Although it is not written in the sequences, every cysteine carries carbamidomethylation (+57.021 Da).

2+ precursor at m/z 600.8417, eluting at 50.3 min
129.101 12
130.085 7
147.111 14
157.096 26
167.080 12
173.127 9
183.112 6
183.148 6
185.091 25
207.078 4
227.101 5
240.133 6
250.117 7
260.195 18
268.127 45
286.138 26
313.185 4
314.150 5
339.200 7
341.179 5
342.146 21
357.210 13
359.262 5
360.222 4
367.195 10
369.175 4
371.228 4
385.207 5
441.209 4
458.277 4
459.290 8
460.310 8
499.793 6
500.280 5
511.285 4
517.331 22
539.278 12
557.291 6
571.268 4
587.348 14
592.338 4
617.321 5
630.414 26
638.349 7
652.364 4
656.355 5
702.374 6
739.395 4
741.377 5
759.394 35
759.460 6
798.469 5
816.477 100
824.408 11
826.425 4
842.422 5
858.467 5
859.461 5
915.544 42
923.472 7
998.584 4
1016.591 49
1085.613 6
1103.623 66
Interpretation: PSTVGELGTVLK
P(correct): 99%
Monoisotopic mass: 1199.6762 Da
Mass error: -6.1 ppm
Backbone bonds with an ion: 11 of 11
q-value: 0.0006
Source protein: Myeloperoxidase (Mpo, P11247)
Peak annotations:
129.101 12 y1-H2O
130.085 7 y1-NH3
147.111 14 y1
157.096 26 a2
167.080 12 b2-H2O
173.127 9 ?
183.112 6 ?
183.148 6 ?
185.091 25 b2
207.078 4 ?
227.101 5 ?
240.133 6 ?
250.117 7 ?
260.195 18 y2
268.127 45 b3-H2O
286.138 26 b3
313.185 4 ?
314.150 5 ?
339.200 7 ?
341.179 5 ?
342.146 21 ?
357.210 13 a4
359.262 5 y3
360.222 4 ?
367.195 10 b4-H2O
369.175 4 ?
371.228 4 y7-H2O++
385.207 5 b4
441.209 4 ?
458.277 4 y9++
459.290 8 ?
460.310 8 y4
499.793 6 y10-H2O++
500.280 5 ?
511.285 4 ?
517.331 22 y5
539.278 12 ?
557.291 6 ?
571.268 4 b6
587.348 14 ?
592.338 4 ?
617.321 5 ?
630.414 26 y6
638.349 7 ?
652.364 4 ?
656.355 5 ?
702.374 6 ?
739.395 4 ?
741.377 5 b8
759.394 35 ?
759.460 6 y7
798.469 5 y8-H2O
816.477 100 y8
824.408 11 b9-H2O
826.425 4 ?
842.422 5 b9
858.467 5 ?
859.461 5 ?
915.544 42 y9
923.472 7 b10-H2O
998.584 4 y10-H2O
1016.591 49 y10
1085.613 6 y11-H2O
1103.623 66 y11

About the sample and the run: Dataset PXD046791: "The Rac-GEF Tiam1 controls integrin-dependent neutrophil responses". The sample analysed here came from Mus musculus. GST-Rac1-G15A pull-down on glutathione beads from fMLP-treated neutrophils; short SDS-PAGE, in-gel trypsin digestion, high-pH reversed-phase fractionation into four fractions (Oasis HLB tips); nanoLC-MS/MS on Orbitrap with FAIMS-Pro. The sample: material: neutrophils; treatment: fMLP; bait GST-Rac1-G15A; extract: GST-Rac1-G15A pull-down, high-pH reversed-phase fractions. Enzymatic digestion was performed using trypsin. The instrument in this experiment was Orbitrap Fusion Lumos; ions were fragmented by HCD.